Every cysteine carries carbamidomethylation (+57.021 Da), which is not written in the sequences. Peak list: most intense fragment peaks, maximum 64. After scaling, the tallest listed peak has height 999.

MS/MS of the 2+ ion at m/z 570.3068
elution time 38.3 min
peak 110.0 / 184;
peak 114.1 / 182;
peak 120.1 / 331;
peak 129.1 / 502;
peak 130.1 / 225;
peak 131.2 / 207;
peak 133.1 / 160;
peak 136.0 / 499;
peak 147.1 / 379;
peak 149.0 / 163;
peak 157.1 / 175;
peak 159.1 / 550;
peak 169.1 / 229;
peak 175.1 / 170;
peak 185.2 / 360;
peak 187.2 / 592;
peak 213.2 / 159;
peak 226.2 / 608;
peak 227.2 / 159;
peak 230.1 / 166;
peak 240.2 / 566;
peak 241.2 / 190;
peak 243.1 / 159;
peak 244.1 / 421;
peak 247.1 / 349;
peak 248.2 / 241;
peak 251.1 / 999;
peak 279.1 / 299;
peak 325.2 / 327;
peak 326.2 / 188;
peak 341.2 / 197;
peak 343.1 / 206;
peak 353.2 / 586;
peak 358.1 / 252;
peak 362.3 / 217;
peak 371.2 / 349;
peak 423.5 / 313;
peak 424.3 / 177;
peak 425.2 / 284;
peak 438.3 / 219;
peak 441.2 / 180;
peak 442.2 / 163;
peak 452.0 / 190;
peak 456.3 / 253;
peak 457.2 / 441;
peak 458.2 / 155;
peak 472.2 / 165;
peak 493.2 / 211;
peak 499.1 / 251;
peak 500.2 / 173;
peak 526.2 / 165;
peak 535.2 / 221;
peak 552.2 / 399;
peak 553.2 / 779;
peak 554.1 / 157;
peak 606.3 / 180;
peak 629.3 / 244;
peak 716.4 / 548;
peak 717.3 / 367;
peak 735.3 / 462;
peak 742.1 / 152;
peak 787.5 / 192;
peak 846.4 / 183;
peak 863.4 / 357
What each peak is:
147.1,y1
244.1,y2
629.3,y6
716.4,y7
787.5,y8
240.2,b2
353.2,b3
129.1,y1-H2O
226.2,y2-H2O
425.2,y4-H2O
493.2,b5-H2O
325.2,a3
Candidate peptides:
1. [-17.0265]-QQLASSVQAPK (prob. 0.99)
PTMs: cyclisation to pyroglutamate on the N-terminus
Theoretical neutral mass: 1138.5982 Da
Precursor mass error: +0.7 ppm
Taxon: Mus musculus
Measured neutral mass: 1138.599 Da
Order taken from the database: Q1-Q2, S6-A9

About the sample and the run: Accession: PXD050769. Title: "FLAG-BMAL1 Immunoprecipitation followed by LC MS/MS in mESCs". This sample is of Mus musculus origin. Experimental condition: strain: embryonic stem cells; material: nuclear extract; genotype: FLAG-BMAL1 expressing; treatment: anti-FLAG immunoprecipitation; extract: anti-FLAG pull-down, on-bead tryptic digest. Digestion enzyme: trypsin. Acquired on LTQ Orbitrap with HCD. Fragment m/z values are accurate only to about 0.5.